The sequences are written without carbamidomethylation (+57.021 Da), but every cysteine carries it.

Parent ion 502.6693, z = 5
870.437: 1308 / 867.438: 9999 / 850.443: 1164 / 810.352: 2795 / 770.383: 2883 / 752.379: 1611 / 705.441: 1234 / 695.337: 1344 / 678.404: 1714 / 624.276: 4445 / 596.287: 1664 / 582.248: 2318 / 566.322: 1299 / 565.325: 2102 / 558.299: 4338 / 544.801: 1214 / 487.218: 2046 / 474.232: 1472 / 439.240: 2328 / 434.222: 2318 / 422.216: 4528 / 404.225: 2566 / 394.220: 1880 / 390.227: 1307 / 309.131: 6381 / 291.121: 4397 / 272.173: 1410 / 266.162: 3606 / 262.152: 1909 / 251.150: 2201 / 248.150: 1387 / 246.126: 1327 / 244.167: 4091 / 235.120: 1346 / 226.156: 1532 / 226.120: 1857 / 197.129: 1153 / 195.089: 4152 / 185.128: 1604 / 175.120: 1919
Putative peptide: HGNLCLDKINVLHKPPYEHPK
Confidence in the match: good, 90%
Modifications: only the fixed ones | Theoretical neutral mass: 2508.3060 Da | Matched intensity: 64% | Source protein: UDP-N-acetylglucosamine--peptide N-acetylglucosaminyltransferase 110 kDa subunit (OGT, O15294) | Observed mass: 2508.310 Da
Annotation: y2+ (244.167), y6+ (770.383), y7+ (867.438), y7++ (434.222), b2+ (195.089), b3+ (309.131), b4+ (422.216), b5+ (582.248), b6+ (695.337), b7+ (810.352), y2-H2O+ (226.156), y6-H2O+ (752.379), b3-H2O+ (291.121), a4+ (394.220), int HP (235.120), int LH (251.150), int HK (266.162), int PPYE (487.218), int PPYEH (624.276)

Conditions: Sample species: Homo sapiens. Conditions of this sample: material: cultured colon cancer cells; method: Q Exactive LC-MS/MS. For digestion, trypsin was used. MS2 fragmentation method: HCD.